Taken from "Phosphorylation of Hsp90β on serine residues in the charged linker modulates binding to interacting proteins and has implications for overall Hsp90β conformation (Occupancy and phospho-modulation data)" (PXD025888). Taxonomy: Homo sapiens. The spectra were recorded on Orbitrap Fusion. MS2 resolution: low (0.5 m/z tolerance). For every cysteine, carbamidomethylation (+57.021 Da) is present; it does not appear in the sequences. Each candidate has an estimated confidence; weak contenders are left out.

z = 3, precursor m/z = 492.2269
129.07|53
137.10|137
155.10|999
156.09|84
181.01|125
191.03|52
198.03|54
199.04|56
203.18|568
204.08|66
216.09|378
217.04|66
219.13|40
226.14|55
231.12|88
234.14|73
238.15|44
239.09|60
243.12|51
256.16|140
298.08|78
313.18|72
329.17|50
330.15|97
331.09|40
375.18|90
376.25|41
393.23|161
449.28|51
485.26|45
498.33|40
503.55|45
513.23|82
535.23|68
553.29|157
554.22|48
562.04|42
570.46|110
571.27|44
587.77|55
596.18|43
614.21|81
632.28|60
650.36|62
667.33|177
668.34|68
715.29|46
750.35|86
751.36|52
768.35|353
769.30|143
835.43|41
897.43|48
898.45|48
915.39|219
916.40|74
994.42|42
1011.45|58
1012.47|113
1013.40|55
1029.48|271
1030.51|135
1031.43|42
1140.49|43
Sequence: VMSQNFTNCHTK[+8.0142] (confident, 99%)
Calculated monoisotopic mass: 1473.6584 Da; Precursor mass error: +0.3 ppm; Explained intensity: 65%; Cleavages seen: 9 of 11; Species: Homo sapiens; Precursor neutral mass: 1473.659 Da; Residues the ladder does not order: V1-M2, S3-Q4
Interpreted peaks:
y1 155.10
y2 256.16
y3 393.23
y4 553.29
y5 667.33
y6 768.35
y7 915.39
y8 1029.48
b2 231.12
y1-18 137.10
y2-18 238.15
y3-18 375.18
y4-18 535.23
y5-17 650.36
y6-18 750.35
y7-18 897.43
y8-18 1011.45
y8-17 1012.47
y9-17 1140.49
y9-18^2+ 570.46
a2 203.18
y4 13C 554.22
y5 13C 668.34
y6 13C 769.30
y7 13C 916.40
y8-17 13C 1013.40
y8 13C 1030.51